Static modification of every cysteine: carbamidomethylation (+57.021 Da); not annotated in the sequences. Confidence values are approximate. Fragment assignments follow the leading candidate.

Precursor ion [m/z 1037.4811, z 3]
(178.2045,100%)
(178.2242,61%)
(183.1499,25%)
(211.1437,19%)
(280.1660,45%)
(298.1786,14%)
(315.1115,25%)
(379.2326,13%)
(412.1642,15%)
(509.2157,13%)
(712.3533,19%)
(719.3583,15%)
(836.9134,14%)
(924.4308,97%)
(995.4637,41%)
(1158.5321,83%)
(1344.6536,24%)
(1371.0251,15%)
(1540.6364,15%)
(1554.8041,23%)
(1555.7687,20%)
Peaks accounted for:
712.3533  y6
924.4308  y8 +PD
995.4637  y9 +A
1158.5321  y10 +Y
1344.6536  y12 +SV
315.1115  b3 +CGP
412.1642  b4 +P
509.2157  b5 +P
719.3583  b7 +PI
183.1499  PI-CO internal
211.1437  PI internal
280.1660  PLS-H2O internal
298.1786  PLS internal
Shortlist: {"CGPPPPIDNGDTTSFPLSVYAPDSSVEYK": "90%"}
Modified residues: only the fixed ones; Molecular formula: C138H204N32O48S; Calculated monoisotopic mass: 3109.4226 Da; Precursor mass error: -0.4 ppm; Share of listed intensity explained: 63%; Backbone bonds with an ion: 9 of 28; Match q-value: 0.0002; Order not fixed by the main ion series: C1-P3, P6-I7, D8-L17, S18-V19, P22-D23, S24-K29

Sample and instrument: organism=Macaca mulatta. Experimental condition: material: depleted plasma; health: cortical injury of primary motor cortex; time: 14 days after injury (before second infusion). The peptides come from proteins digested with trypsin. The mass spectrometer used was Orbitrap Fusion Lumos, with HCD as the fragmentation method.